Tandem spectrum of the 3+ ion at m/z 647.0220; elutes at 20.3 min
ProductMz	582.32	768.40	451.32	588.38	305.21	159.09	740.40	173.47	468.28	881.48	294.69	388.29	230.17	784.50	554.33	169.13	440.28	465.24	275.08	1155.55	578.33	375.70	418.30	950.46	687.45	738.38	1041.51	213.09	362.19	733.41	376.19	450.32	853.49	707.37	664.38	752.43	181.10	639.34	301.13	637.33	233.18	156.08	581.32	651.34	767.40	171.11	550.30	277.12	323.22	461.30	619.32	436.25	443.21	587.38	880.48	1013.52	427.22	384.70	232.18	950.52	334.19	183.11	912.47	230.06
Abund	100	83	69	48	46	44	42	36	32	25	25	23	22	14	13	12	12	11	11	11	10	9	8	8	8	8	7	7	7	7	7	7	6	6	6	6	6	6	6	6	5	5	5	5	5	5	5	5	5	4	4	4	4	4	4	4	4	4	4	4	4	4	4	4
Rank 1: [iTRAQ8plex]-YNWIC[Carbamidomethyl]NPVHK[iTRAQ8plex] [secure]
Formula: C75[13C]14H135N23[15N]2O21S
Theoretical neutral mass: 1938.0395 Da
Backbone bonds with an ion: 9 of 9
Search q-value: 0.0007
Taxon: Saccharomyces cerevisiae
Residues whose order the peaks leave open: none
Annotated peaks: [(582.32, "b2"), (768.40, "b3"), (451.32, "y1"), (588.38, "y2"), (305.21, "cleaved tag"), (159.09, "W immonium"), (740.40, "a3"), (468.28, "b1"), (881.48, "b4"), (294.69, "y2++"), (784.50, "y4"), (554.33, "a2"), (440.28, "a1"), (275.08, "int. C[Carbamidomethyl]N"), (1155.55, "b6"), (687.45, "y3"), (1041.51, "b5"), (853.49, "a4"), (301.13, "int. NW"), (1013.52, "a5"), (334.19, "int. PVH")]

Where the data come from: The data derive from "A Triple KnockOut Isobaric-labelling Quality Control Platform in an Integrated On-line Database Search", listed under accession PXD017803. Origin (species): Saccharomyces cerevisiae. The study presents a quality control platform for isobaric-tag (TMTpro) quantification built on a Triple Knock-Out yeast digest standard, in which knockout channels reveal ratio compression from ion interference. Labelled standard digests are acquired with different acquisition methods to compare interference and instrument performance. The peptides come from proteins digested with trypsin. Note that fragmentation was by HCD.